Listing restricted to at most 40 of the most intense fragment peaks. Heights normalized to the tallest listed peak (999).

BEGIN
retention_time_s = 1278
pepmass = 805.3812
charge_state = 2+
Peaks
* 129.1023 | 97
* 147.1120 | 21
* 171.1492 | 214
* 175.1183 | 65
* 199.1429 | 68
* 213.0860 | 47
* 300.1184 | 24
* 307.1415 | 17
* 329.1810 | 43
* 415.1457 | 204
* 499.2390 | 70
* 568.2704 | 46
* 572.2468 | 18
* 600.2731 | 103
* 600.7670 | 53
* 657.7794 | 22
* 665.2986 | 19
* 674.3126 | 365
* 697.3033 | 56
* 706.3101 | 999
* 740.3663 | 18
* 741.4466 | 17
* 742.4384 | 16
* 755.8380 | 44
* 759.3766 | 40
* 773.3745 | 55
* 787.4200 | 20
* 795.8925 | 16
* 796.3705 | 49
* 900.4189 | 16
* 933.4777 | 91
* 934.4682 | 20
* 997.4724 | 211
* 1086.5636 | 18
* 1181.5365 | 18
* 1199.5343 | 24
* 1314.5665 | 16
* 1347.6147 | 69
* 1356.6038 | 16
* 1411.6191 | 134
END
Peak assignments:
175.1183,y1 +R
572.2468,y4 +M(+15.99)YS
900.4189,y7 +AKE
997.4724,y8 +P
499.2390,y8++
1199.5343,y10 +SD
600.2731,y10++
1314.5665,y11 +D
657.7794,y11++
1411.6191,y12 +P
706.3101,y12++
755.8380,y13++ +V
199.1429,b2 +VV
933.4777,y8-CH4SO
1181.5365,y10-H2O
568.2704,y10-CH4SO++
1347.6147,y12-CH4SO
674.3126,y12-CH4SO++
697.3033,y12-H2O++
171.1492,a2
773.3745,p-CH4SO++
796.3705,p-H2O++
213.0860,int. PD
300.1184,int. PDS
329.1810,int. AKE
415.1457,int. PDSD
Suggested sequence: VVPDSDPAKEM(+15.99)YSR - confident, 99%
Molecular formula: C68H108N18O25S
Theoretical neutral mass: 1608.7454 Da
Intensity explained: 89%
Bonds covered: 8 of 13
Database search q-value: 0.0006
Precursor neutral mass: 1608.748 Da

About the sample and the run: The digesting enzyme was trypsin.